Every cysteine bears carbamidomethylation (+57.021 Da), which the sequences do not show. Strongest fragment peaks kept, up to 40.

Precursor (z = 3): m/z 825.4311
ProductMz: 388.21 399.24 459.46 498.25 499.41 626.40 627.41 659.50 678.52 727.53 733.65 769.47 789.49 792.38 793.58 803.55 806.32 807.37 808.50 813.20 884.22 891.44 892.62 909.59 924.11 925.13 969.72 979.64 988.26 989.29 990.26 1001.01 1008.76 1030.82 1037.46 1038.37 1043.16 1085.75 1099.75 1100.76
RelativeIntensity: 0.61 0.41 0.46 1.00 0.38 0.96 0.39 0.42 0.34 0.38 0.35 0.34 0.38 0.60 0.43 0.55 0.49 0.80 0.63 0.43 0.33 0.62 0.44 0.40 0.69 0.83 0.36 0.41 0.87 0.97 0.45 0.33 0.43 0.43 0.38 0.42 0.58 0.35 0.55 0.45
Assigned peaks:
388.21 → y3
459.46 → y4
925.13 → y17^2+
989.29 → y18^2+
399.24 → b4
498.25 → b5
626.40 → b6
969.72 → b9
891.44 → b17^2+
1008.76 → b19^2+
499.41 → b5 iso1
627.41 → b6 iso1
Interpretation: AVDLVQPFVEGLADIVDM(+31.99)AAIQK
Confidence: 35%
Other candidates: other - 65%

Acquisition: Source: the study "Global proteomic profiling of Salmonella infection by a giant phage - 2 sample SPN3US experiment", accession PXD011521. Proteolysis was carried out with trypsin. MS used: LTQ Orbitrap Velos. Fragments were measured at unit resolution, so match them within 0.5 m/z.